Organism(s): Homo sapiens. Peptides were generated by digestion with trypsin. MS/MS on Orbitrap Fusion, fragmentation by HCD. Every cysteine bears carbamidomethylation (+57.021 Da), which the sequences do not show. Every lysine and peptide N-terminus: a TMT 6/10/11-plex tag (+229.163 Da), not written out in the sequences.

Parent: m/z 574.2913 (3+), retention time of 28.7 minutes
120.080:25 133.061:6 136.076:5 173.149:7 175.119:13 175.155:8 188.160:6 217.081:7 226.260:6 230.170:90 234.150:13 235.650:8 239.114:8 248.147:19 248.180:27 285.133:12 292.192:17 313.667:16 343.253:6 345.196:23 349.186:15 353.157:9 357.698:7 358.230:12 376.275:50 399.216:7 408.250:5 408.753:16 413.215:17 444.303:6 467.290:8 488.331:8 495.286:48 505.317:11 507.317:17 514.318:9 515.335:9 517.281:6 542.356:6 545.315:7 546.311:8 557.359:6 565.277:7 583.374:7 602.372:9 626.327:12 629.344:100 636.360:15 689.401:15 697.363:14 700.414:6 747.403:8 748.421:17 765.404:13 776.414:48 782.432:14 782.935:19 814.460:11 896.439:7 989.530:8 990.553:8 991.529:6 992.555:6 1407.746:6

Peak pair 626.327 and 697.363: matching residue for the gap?
Delta = 71.036; match: alanine (A) (residue mass 71.037).

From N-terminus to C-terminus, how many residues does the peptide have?
It contains 10 residues.

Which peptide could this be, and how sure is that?
QHMAQMEEMK
Confidence: 0.99

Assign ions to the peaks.
mz,ion
230.170,intact tag
376.275,y(1)
495.286,b(2)
248.147,b(2) 2+
507.317,y(2)
413.215,b(5) 2+
313.667,b(3) 2+
636.360,y(3)
349.186,b(4) 2+
697.363,b(4)
765.404,y(4)
358.230,b(1)
626.327,b(3)
467.290,a(2)
896.439,y(5)

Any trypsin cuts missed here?
It has none.